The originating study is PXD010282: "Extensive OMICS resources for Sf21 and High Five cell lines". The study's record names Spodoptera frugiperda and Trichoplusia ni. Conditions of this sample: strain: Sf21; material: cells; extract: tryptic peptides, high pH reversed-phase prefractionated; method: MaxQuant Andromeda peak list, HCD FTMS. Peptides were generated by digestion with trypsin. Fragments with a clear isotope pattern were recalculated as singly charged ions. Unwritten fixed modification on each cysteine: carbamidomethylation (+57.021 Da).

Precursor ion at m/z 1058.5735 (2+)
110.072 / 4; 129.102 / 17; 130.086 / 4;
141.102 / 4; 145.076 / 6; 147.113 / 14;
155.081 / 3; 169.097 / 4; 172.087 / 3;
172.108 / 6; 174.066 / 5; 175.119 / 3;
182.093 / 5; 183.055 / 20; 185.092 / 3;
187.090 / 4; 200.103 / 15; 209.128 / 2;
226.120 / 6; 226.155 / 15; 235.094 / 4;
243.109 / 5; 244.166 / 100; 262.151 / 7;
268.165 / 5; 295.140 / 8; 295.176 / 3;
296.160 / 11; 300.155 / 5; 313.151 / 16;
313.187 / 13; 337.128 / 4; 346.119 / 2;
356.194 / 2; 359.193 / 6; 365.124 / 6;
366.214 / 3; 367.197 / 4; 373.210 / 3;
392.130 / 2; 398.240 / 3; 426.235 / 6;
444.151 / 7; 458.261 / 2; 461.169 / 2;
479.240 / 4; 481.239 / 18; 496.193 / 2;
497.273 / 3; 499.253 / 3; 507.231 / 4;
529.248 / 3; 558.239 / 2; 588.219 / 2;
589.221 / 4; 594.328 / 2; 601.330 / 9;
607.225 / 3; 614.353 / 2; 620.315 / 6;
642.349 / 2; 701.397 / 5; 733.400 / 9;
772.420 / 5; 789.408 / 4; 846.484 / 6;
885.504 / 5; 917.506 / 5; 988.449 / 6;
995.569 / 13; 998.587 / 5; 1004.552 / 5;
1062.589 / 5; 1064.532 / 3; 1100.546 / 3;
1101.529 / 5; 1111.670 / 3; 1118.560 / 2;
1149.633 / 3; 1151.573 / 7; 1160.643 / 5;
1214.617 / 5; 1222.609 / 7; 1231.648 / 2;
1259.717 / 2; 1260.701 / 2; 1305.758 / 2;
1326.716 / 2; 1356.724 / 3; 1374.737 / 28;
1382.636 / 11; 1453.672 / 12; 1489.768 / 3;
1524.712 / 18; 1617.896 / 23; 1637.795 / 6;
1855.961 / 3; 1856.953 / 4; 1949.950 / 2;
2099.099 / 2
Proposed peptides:
  QAIADPQSGHLILASGVVDPK, 0.99
Modifications: none
Molecular formula: C93H154N26O30
Monoisotopic mass: 2115.1324 Da
Precursor mass error: +0.0 ppm
Matched intensity: 54%
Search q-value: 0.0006
Peaks accounted for:
m/z 110.07: Imm-H
m/z 129.10: y1-H2O+
m/z 130.09: y1-NH3+
m/z 147.11: y1+
m/z 172.11: a2+
m/z 182.09: b2-H2O+
m/z 200.10: b2+
m/z 226.12: int(PQ)
m/z 226.16: y2-H2O+
m/z 244.17: y2+
m/z 295.14: int(PQS-H2O)
m/z 295.18: b3-H2O+
m/z 296.16: b3-NH3+
m/z 300.16: int(IAD)
m/z 313.15: int(PQS)
m/z 313.19: b3+
m/z 359.19: y3+
m/z 366.21: b4-H2O+
m/z 367.20: b4-NH3+
m/z 458.26: y4+
m/z 481.24: b5-H2O+
m/z 499.25: b5+
m/z 507.23: int(PQSGH)
m/z 614.35: y6+
m/z 620.32: int(PQSGHL)
m/z 772.42: y8+
m/z 885.50: y9+
m/z 988.45: b10-NH3+
m/z 998.59: y10+
m/z 1100.55: b11-H2O+
m/z 1101.53: b11-NH3+
m/z 1111.67: y11+
m/z 1118.56: b11+
m/z 1214.62: b12-NH3+
m/z 1231.65: b12+
m/z 1305.76: y13+
m/z 1326.72: b13-H2O+
m/z 1617.90: y16+
m/z 1855.96: b19-NH3+
m/z 1856.95: b19-NH3+ 13C